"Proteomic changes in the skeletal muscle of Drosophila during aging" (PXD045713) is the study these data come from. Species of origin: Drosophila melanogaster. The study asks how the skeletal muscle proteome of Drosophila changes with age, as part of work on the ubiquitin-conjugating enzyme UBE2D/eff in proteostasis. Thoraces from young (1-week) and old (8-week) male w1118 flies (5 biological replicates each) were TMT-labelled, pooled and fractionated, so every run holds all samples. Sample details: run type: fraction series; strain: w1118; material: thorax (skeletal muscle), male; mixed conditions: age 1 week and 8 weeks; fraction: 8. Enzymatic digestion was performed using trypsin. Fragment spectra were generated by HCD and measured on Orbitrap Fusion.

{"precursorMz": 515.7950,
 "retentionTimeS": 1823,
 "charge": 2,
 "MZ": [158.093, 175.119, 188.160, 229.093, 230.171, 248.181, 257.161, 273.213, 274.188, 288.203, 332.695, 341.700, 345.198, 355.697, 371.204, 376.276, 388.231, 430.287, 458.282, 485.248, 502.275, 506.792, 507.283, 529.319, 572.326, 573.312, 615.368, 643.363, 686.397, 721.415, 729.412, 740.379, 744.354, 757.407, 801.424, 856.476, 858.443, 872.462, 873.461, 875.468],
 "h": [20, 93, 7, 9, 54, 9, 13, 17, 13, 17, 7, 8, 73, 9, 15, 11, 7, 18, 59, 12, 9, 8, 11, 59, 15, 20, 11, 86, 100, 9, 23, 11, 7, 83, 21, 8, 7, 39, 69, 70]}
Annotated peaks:
158.093  y1-NH3
175.119  y1
229.093  int NN
230.171  tag ion
257.161  y2-NH3
274.188  y2
345.198  b1
371.204  y3-NH3
388.231  y3
430.287  a2
458.282  b2
485.248  y4-NH3
502.275  y4
506.792  precursor-H2O++
507.283  precursor-NH3++
529.319  b3
573.312  y5
615.368  a4
643.363  b4
686.397  y6
729.412  a5
740.379  b5-NH3
757.407  b5
856.476  b6
Candidates, best first:
* [+229.1629]-DIANNVR (99%)
Theoretical neutral mass: 1029.5770 Da
Error: -1.5 ppm
Share of listed intensity explained: 72%
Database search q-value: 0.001
From protein: Uncharacterized protein DmX (Rbcn-3A, Q24593)
Protein positions: 661-667
Residues the ladder does not order: none